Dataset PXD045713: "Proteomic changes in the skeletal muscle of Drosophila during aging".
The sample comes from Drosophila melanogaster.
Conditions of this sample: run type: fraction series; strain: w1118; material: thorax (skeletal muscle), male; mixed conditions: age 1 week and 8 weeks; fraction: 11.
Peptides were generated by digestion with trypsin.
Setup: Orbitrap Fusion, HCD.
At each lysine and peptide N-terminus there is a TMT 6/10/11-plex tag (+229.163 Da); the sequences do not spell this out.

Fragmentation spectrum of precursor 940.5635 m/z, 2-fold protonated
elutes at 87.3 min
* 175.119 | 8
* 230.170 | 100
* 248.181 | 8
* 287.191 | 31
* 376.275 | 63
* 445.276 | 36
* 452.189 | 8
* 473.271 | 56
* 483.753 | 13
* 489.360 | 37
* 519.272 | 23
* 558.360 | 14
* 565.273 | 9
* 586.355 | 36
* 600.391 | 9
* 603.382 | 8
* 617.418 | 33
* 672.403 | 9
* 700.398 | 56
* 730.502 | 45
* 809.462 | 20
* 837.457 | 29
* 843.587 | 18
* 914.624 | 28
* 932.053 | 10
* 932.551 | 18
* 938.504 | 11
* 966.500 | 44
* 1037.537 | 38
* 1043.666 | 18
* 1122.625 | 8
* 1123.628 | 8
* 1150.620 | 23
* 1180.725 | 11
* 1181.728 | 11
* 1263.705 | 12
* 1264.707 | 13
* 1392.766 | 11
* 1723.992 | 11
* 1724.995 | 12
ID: GWLNHEAILQLK - high
Calculated mass: 1879.1085 Da
Precursor mass error: +2.1 ppm
Intensity explained: 93%
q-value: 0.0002
Interpreted peaks: y1 (376.275), y2 (489.360), y3 (617.418), y4 (730.502), y5 (843.587), y6 (914.624), y7 (1043.666), y8 (1180.725), b1 (287.191), b2 (473.271), b3 (586.355), b4 (700.398), b5 (837.457), b6 (966.500), b6 2+ (483.753), b7 (1037.537), b7 2+ (519.272), b8 (1150.620), b9 (1263.705), y3-NH3 (600.391), a2 (445.276), a3 (558.360), a4 (672.403), a5 (809.462), a6 (938.504), a8 (1122.625), parent-NH3 2+ (932.053), internal-NHEA (452.189), tag ion (230.170), parent-NH3 2+ M+1 (932.551), a8 M+1 (1123.628), y8 M+1 (1181.728), b9 M+1 (1264.707)